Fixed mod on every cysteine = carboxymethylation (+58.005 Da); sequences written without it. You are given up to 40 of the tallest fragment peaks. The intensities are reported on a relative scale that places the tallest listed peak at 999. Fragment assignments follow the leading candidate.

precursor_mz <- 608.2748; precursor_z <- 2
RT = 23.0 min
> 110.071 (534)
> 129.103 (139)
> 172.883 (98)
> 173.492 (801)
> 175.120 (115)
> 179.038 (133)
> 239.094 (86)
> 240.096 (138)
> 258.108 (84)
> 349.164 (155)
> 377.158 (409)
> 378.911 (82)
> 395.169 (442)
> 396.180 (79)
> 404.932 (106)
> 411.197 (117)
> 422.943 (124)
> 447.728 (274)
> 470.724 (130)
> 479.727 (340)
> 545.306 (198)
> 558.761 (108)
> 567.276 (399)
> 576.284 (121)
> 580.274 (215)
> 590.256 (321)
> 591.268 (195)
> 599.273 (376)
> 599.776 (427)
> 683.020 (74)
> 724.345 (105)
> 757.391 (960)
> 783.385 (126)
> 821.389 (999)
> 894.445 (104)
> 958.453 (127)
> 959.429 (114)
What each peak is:
m/z 110.071: immonium H
m/z 175.120: y1
m/z 240.096: b2-H2O
m/z 258.108: b2
m/z 377.158: b3-H2O
m/z 395.169: b3
m/z 411.197: y7++
m/z 447.728: y8-CH4SO++
m/z 470.724: y8-H2O++
m/z 479.727: y8++
m/z 545.306: y5-CH4SO
m/z 576.284: precursor-CH4SO++
m/z 599.273: precursor-H2O++
m/z 599.776: precursor-H2O++ isotope
m/z 724.345: y6
m/z 757.391: y7-CH4SO
m/z 821.389: y7
m/z 894.445: y8-CH4SO
m/z 958.453: y8
Ranked matches:
#1 EQHPDM[+15.9949]SVTR, probability 90%
Calculated mass: 1214.5350 Da
Error: +0.1 ppm
Intensity explained: 64%
Backbone bonds with an ion: 4 of 9
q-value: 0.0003
Protein match: Band 4.1-like protein 2 (EPB41L2, O43491)
Residues: 981-990
Organism: Homo sapiens
Neutral mass: 1214.535 Da
Residues whose order the peaks leave open: E1-Q2, D5-T9

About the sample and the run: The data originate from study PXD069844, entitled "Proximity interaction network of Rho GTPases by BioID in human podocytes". Sample origin: Homo sapiens. Conditions of this sample: material: immortalized podocytes, streptavidin pulldown; treatment: BioID bait Cdc42; genotype: wild type. Protease for the digest: trypsin. Note that the instrument was Orbitrap Fusion.